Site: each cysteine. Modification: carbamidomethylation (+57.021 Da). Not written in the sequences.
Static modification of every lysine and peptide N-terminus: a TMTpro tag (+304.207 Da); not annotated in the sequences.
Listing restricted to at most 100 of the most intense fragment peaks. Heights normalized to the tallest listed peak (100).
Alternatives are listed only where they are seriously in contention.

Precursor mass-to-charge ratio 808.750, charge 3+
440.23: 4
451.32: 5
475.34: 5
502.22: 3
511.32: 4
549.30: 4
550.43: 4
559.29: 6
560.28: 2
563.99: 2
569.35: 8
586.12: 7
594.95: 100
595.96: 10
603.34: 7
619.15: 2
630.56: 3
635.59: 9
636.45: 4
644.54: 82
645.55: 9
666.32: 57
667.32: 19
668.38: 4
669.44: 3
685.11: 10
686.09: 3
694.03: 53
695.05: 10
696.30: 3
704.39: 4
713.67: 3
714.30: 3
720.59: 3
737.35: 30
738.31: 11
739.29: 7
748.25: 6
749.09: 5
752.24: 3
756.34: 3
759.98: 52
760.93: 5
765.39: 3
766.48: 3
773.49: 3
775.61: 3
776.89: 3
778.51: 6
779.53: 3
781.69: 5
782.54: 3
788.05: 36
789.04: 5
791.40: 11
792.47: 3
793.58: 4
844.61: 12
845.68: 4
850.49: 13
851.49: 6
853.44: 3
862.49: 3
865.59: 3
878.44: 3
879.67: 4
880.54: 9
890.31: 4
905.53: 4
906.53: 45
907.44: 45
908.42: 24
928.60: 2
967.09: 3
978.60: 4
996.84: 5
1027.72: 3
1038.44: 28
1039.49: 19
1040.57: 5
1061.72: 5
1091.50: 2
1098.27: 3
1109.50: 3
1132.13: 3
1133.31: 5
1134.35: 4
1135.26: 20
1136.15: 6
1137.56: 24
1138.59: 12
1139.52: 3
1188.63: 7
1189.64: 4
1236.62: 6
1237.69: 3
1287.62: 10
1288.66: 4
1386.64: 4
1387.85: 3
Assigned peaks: 440.23 (y3) | 666.32 (y5) | 737.35 (y6) | 850.49 (y7) | 907.44 (y8) | 1038.44 (y9) | 1137.56 (y10) | 1236.62 (y11) | 759.98 (y14(2+)) | 475.34 (b2) | 603.34 (b3) | 704.39 (b4) | 791.40 (b5) | 906.53 (b6) | 1188.63 (b9) | 594.95 (b9(2+)) | 1287.62 (b10) | 644.54 (b10(2+)) | 694.03 (b11(2+)) | 788.05 (b13(2+)) | 844.61 (b14(2+)) | 1135.26 (b19(2+)) | 773.49 (b5-H2O) | 635.59 (b10-H2O(2+)) | 685.11 (b11-H2O(2+)) | 569.35 (y4 or y10(2+)) | 667.32 (y5 isotope) | 738.31 (y6 isotope) | 792.47 (b5 isotope) | 851.49 (y7 isotope) | 908.42 (y8 isotope) | 1039.49 (y9 isotope) | 1138.59 (y10 isotope) | 1189.64 (b9 isotope) | 1237.69 (y11 isotope) | 1288.66 (b10 isotope)
Leading candidate: GIQTSDPNAVVMGLAPEHFH [confident]
Elemental formula: C101[13C]7H167N27[15N]2O32S; Explained intensity: 75%; From protein: Haloacid dehalogenase-like hydrolase domain-containing protein 2 (HDHD2, Q9H0R4); Organism: Homo sapiens; Measured neutral mass: 2423.228 Da; Peptide ends: one end was not made by the enzyme; Residues whose order the peaks leave open: G1-I2, P7-A9, P16-E17, H18-F19

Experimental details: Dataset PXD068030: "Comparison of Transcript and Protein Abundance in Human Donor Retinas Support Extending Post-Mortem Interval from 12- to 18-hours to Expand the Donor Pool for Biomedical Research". The sample was sourced from Homo sapiens. Sample conditions: material: retina (macular punch inferior to fovea); mixed in multiplex: post-mortem interval 12 h and 18 h, 7 donors; fraction: high pH fraction 23% acetonitrile. The digestion used trypsin. Fragmentation: CID; instrument: Orbitrap Eclipse. The fragment scans are low resolution (about ±0.5 m/z).